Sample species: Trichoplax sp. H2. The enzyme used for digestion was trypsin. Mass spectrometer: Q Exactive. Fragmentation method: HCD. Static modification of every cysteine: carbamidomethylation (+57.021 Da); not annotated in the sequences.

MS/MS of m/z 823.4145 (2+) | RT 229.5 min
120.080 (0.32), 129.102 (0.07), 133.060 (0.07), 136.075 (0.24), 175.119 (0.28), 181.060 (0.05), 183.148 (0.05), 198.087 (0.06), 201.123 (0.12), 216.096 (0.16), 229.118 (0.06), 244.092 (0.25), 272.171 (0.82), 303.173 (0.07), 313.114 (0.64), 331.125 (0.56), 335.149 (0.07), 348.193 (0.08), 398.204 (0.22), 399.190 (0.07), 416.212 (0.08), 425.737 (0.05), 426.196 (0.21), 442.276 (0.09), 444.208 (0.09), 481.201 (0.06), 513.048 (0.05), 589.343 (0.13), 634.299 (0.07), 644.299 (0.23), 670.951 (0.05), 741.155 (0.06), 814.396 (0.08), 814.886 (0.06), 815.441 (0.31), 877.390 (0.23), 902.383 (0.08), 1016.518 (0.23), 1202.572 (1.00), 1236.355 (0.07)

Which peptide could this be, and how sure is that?
DQSISVSNPEFGPLR
Confidence: very high
Also possible: -

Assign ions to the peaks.
b3-H2O 313.114
b3 331.125
immonium F 120.080
y7 815.441
y1 175.119
b2 244.092
y9 1016.518
internal-VSNP 398.204
b4-H2O 426.196
a2 216.096
y5 589.343
internal-SI 201.123
y4 442.276
b4 444.208
a4 416.212

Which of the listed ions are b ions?
b2, b3 and b4.